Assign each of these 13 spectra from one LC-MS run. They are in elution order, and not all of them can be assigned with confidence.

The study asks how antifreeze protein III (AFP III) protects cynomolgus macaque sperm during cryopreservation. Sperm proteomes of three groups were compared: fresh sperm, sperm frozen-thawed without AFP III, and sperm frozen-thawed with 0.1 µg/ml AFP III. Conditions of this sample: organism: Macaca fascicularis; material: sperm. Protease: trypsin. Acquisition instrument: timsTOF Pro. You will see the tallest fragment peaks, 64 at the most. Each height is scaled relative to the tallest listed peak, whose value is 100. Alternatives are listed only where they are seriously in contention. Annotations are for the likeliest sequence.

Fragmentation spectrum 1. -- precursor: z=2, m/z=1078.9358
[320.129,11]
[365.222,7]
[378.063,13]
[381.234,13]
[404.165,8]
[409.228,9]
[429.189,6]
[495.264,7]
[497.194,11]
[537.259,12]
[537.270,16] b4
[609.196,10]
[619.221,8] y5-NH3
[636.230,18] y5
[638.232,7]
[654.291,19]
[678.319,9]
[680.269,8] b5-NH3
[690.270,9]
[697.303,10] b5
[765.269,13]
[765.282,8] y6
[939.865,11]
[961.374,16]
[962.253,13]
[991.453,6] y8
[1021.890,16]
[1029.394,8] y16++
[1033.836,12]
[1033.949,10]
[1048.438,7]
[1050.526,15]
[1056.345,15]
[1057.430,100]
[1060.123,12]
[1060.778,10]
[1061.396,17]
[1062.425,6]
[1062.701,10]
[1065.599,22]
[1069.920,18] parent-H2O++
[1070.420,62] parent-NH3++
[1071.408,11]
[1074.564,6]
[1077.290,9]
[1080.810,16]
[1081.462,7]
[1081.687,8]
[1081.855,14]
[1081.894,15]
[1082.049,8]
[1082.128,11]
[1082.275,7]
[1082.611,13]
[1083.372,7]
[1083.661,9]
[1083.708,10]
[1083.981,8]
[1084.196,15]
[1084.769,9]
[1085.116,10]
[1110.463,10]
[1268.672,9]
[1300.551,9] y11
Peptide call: VHK[Carbamyl]EC[Carbamidomethyl]C[Carbamidomethyl]HGDLLEC[Carbamidomethyl]ADDR
Match confidence: very weak, 35%
Alternative assignments: none

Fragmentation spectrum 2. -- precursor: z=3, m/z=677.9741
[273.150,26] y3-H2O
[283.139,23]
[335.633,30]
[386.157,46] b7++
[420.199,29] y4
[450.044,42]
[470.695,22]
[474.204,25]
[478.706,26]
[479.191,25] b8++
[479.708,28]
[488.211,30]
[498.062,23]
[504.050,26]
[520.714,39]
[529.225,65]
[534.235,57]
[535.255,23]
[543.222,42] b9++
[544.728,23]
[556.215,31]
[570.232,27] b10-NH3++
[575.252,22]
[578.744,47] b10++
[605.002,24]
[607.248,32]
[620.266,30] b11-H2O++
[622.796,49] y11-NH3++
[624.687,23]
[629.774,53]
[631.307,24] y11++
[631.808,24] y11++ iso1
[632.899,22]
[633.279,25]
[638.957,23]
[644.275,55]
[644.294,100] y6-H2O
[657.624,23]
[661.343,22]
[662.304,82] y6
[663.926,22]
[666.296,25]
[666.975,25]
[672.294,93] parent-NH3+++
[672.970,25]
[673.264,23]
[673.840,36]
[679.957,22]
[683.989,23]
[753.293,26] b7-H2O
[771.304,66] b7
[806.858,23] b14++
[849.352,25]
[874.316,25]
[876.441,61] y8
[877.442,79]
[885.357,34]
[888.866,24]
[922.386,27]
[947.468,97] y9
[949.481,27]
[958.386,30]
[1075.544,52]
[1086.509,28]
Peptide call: T[Dehydrated]PSDHHNWQATLQNESGK
Match confidence: very weak, 15%
Alternative assignments: TPS[Dehydrated]DHHNWQATLQNESGK, very weak, 10%; TPSD[Dehydrated]HHNWQATLQNESGK, very weak, 10%
Positional isomers that this scan does not fully resolve.

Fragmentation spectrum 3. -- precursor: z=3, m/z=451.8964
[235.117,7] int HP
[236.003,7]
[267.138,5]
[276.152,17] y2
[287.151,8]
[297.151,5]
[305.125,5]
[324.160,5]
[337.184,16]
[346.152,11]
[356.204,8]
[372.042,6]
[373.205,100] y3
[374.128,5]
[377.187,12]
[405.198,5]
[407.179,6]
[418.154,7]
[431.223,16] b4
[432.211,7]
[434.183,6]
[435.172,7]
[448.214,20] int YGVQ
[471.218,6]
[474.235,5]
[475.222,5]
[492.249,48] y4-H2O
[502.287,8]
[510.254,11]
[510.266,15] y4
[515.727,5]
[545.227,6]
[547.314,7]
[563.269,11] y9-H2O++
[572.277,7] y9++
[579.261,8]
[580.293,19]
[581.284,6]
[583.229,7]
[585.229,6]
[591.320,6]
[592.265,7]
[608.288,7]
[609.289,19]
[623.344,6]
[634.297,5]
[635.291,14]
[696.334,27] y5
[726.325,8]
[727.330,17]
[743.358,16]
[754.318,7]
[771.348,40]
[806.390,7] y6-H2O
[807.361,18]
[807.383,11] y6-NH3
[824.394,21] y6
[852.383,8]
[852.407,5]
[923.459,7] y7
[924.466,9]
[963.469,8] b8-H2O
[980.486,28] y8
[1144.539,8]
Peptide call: PIYGVQWHPEK
Match confidence: very strong, 99%
Alternative assignments: none

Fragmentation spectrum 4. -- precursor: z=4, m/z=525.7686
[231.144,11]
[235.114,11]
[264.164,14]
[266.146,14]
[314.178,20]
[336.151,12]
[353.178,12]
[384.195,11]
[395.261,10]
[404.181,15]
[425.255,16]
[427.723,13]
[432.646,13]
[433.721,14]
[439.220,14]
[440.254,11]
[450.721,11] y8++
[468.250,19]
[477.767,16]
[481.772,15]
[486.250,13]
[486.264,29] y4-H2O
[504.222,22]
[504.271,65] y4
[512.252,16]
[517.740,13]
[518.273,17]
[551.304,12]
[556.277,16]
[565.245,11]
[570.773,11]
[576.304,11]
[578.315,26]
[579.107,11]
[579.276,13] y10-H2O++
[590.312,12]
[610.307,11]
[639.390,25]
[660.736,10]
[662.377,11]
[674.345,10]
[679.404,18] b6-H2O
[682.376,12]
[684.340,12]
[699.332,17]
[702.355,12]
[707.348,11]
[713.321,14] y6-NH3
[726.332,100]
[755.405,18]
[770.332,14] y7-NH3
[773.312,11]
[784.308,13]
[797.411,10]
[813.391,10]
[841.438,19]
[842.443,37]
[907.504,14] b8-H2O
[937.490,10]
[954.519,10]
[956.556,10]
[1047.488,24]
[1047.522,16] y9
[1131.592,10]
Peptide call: ELKPTKPMQFLGD[Dehydrated]EETVR
Match confidence: very weak, 15%
Alternative assignments: ELKPTKPMQFLGDEET[Dehydrated]VR, very weak, 10%; ELKPTKPMQFLGDE[Dehydrated]ETVR, very weak, 10%; ELKPTKPMQFLGDEE[Dehydrated]TVR, very weak, 5%
Positional isomers that this scan does not fully resolve.

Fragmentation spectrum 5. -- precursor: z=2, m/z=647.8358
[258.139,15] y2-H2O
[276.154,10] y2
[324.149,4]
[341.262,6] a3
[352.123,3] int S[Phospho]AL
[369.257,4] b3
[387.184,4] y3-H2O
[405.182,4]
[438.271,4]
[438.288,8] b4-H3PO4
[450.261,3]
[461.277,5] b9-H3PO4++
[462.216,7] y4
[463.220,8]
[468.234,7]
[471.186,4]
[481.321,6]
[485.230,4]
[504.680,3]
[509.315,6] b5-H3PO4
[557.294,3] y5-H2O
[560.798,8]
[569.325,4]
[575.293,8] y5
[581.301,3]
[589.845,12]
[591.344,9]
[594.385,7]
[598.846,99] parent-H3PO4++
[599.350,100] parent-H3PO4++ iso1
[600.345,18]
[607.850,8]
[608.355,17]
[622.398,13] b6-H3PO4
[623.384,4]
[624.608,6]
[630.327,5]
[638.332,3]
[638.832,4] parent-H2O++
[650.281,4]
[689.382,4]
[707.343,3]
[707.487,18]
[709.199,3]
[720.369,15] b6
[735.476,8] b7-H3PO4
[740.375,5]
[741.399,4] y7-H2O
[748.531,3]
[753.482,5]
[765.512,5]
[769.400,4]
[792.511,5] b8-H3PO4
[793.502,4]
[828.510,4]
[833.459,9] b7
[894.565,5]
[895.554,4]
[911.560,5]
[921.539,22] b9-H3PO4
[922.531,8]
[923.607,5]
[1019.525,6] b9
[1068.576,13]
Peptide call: RLVS[Phospho]ALIGEEK
Match confidence: strong, 95%
Alternative assignments: none

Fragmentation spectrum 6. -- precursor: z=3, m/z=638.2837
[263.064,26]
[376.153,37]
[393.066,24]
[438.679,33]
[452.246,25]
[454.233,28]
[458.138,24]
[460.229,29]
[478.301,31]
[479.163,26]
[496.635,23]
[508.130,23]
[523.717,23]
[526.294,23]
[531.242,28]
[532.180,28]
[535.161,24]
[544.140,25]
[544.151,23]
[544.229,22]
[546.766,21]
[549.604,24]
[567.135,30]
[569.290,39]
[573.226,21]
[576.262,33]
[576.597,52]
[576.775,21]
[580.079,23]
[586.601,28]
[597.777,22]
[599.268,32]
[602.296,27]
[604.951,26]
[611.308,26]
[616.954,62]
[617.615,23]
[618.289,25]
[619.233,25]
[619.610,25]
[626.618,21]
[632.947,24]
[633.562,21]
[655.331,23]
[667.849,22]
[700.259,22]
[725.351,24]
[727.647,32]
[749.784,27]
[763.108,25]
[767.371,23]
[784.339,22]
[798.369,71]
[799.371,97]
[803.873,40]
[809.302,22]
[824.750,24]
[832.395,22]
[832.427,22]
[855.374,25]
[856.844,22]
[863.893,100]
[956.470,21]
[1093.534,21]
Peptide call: no reliable match

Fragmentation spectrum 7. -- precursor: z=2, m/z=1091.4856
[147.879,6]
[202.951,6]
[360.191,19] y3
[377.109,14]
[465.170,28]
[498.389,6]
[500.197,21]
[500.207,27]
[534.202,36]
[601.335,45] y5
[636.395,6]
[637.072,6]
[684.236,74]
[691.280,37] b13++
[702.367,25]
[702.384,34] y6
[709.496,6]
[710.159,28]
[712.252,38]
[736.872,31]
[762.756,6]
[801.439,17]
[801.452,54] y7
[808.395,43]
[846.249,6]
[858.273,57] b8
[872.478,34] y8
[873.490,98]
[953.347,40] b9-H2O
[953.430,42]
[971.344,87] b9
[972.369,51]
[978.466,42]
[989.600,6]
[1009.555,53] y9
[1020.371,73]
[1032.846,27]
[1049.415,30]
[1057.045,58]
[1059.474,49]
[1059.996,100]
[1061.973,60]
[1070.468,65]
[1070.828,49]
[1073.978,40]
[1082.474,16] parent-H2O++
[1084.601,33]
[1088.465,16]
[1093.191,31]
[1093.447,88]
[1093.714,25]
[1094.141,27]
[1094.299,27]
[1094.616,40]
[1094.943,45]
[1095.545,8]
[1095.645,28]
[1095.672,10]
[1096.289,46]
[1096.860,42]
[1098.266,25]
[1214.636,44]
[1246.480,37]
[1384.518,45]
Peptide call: YGGGC[Carbamidomethyl]SEM[Oxidation]LMAHAVTQLANR
Match confidence: moderate, 75%
Alternative assignments: YGGGC[Carbamidomethyl]SEMLM[Oxidation]AHAVTQLANR, very weak, 10%
Positional isomers that this scan does not fully resolve.

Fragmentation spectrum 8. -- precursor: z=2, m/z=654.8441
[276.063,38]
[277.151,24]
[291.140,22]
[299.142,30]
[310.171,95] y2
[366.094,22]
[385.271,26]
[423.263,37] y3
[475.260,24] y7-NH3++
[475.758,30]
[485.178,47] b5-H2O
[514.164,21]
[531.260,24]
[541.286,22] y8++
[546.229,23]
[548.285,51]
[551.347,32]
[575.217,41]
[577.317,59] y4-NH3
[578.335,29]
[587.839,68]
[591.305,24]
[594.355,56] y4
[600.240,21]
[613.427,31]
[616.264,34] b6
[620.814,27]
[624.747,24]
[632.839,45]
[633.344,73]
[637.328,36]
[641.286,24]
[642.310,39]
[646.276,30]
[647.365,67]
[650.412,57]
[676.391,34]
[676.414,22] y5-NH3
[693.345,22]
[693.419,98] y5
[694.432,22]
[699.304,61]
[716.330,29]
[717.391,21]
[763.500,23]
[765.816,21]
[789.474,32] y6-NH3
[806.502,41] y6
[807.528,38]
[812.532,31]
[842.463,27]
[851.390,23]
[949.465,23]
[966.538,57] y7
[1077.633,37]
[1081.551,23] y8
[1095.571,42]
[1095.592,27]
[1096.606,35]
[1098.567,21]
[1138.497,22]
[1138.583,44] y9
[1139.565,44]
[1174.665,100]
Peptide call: GLGDC[Carbamidomethyl]LVK[Carbamyl]IYK
Match confidence: strong, 90%
Alternative assignments: none

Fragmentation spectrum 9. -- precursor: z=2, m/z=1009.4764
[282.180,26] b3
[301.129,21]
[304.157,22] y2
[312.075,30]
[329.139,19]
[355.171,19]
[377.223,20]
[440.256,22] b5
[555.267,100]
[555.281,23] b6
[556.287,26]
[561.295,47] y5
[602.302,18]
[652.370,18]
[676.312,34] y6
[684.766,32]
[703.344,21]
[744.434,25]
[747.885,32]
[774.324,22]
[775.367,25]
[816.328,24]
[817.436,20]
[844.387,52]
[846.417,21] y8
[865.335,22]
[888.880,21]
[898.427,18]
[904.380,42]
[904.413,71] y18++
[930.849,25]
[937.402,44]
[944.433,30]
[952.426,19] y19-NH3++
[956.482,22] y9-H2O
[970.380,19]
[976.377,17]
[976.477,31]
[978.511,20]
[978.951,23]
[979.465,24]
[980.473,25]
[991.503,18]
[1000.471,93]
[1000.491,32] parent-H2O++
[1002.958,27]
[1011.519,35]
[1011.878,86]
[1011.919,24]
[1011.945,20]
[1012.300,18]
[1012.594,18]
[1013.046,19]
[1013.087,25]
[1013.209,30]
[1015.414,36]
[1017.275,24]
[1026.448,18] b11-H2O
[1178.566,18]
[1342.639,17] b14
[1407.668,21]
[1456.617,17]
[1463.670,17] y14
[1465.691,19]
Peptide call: PLAGTDGETTTQGLDGLSER
Match confidence: weak, 55%
Alternative assignments: none

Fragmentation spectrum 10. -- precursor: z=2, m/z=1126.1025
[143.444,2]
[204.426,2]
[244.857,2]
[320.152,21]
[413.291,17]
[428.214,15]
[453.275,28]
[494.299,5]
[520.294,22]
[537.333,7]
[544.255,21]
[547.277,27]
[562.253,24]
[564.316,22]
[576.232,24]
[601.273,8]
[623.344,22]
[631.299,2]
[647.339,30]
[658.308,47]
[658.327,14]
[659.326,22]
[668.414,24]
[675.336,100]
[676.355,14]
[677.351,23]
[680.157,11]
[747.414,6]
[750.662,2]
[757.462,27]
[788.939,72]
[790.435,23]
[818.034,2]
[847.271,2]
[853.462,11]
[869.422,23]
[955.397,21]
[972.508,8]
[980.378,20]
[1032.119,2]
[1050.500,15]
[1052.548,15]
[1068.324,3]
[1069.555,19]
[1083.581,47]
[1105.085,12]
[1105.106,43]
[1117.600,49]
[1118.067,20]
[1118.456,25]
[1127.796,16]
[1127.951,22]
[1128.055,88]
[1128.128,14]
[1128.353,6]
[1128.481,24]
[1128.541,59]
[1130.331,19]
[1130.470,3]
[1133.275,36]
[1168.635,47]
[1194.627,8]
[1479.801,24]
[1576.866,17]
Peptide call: unknown

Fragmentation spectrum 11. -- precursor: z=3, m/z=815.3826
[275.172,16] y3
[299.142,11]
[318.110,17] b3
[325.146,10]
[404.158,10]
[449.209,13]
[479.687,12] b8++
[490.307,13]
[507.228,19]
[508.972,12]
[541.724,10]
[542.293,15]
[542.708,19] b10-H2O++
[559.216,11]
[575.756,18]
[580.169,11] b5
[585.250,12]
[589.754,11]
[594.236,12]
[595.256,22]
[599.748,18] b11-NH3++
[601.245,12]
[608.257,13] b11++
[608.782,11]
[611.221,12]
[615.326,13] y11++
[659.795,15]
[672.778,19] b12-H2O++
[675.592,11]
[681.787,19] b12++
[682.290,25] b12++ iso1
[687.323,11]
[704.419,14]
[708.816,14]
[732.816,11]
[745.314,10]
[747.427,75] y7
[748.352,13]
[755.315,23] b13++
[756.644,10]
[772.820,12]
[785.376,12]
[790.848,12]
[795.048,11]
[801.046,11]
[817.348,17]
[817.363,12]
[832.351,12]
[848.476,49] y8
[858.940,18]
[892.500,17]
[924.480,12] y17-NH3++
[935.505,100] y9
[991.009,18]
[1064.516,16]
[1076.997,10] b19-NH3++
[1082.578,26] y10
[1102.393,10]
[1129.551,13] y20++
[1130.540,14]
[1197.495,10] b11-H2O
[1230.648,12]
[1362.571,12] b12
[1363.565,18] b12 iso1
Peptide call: GEMM[Oxidation]DLQHGSLFFSTSK[Carbamyl]ITAGK
Match confidence: very weak, 35%
Alternative assignments: none

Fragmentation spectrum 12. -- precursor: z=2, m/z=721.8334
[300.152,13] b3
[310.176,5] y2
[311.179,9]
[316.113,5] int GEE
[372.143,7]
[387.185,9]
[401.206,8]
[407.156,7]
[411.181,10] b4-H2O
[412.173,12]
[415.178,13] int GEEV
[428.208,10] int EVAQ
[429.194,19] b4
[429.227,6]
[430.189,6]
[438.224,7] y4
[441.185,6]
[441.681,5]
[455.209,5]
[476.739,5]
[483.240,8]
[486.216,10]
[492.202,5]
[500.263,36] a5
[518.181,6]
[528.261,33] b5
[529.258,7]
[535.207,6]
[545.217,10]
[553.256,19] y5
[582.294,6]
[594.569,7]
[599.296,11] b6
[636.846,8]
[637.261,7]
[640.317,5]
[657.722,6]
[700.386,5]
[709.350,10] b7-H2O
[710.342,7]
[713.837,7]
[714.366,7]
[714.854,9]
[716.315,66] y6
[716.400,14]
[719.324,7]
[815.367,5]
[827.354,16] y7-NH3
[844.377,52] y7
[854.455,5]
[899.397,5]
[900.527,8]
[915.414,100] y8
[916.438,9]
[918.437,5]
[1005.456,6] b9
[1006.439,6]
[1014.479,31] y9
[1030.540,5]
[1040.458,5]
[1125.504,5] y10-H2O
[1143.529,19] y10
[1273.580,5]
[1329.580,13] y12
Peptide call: LGEEVAQYDGAYK
Match confidence: very strong, 99%
Alternative assignments: none

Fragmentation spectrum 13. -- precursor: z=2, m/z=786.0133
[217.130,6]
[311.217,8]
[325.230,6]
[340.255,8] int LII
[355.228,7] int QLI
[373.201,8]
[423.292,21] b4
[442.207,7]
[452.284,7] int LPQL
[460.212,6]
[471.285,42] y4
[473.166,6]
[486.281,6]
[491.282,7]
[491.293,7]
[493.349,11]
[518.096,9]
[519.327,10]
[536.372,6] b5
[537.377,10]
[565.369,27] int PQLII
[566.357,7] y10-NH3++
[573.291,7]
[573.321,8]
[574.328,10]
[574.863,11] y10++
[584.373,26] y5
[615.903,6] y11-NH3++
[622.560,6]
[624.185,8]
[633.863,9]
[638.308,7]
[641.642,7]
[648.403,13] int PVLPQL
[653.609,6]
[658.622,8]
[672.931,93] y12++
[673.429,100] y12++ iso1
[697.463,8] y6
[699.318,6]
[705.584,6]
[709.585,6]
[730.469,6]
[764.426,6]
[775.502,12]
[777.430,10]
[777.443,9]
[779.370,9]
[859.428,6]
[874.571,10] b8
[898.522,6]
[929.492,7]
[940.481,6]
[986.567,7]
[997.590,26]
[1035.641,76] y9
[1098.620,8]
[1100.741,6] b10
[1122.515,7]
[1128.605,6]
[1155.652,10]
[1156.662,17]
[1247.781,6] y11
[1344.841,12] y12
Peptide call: ILPVLPQLIIPIKN
Match confidence: weak, 40%
Alternative assignments: ILPVIPQLIIPIKN, weak, 40%
Leucine and isoleucine cannot be told apart here.